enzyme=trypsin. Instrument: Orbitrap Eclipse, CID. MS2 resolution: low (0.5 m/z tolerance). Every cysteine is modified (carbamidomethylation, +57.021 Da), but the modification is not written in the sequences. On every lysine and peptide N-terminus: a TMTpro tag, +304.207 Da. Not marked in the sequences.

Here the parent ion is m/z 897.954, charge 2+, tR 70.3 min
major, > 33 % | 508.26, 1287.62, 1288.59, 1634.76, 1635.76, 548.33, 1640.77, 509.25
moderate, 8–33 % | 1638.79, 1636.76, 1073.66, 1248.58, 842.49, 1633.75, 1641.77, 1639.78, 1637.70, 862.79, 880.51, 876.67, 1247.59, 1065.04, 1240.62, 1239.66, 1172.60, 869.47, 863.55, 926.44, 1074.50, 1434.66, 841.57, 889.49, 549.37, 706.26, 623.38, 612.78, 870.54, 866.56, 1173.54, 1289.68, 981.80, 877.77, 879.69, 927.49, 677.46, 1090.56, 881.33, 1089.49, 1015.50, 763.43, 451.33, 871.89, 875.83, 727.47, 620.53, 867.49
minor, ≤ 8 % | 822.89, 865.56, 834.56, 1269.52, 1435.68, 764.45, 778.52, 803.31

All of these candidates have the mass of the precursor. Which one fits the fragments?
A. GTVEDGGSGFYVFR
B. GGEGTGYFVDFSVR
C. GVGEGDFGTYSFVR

B

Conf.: 0.99
Fragment annotation:
ion	m/z
y4+	508.26
b10+	1287.62
b10+ 13C	1288.59
b3+	548.33
y4+ 13C	509.25
b8+	1073.66
y11+	1247.59
b9+	1172.60
y7+	869.47
b7+	926.44
b8+ 13C	1074.50
b11+	1434.66
b3+ 13C	549.37
b5+	706.26
y5+	623.38
b7+ 13C	927.49
y9+	1089.49
y8-NH3+	1015.50
b6+	763.43
b10-H2O+	1269.52
b11+ 13C	1435.68